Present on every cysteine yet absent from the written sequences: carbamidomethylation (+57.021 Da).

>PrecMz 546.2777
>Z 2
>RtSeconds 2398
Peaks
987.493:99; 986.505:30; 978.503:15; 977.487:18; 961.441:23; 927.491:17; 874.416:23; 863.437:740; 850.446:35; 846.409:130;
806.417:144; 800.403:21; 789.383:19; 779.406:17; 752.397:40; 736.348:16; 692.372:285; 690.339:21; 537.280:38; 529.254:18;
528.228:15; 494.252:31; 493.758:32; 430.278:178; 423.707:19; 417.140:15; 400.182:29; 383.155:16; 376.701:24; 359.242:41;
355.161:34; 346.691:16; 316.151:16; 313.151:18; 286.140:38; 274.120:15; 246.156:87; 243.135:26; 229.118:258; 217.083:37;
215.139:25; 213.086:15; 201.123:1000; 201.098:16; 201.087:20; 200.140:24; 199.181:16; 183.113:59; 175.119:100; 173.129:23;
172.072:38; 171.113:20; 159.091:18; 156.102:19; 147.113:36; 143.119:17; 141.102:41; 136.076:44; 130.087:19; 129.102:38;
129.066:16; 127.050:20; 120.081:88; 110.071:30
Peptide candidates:
  DLGNFDAIAR | 99%
PTMs: none | Formula: C47H74N14O16 | Mass error: +0.1 ppm | Share of listed intensity explained: 74% | Bond coverage: 7 of 9 | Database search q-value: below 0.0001
Assignments: 175.12 is y(1) | 246.16 is y(2) | 359.24 is y(3) | 430.28 is y(4) | 692.37 is y(6) | 346.69 is y(6)++ | 806.42 is y(7) | 863.44 is y(8) | 229.12 is b(2) | 286.14 is b(3) | 400.18 is b(4) | 846.41 is b(8) | 789.38 is y(7)-NH3 | 423.71 is y(8)-NH3++ | 383.16 is b(4)-NH3 | 201.12 is a(2) | 537.28 is parent-H2O++ | 143.12 is LG-CO internal | 171.11 is LG internal | 172.07 is GN internal | 120.08 is imm. F

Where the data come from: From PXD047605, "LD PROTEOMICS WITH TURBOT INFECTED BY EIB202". The material is from Scophthalmus maximus. Conditions of this sample: material: liver lipid droplets; time: 48 hours post-injection; treatment: PBS injection (control). enzyme=trypsin. MS/MS on Q Exactive HF, fragmentation by HCD.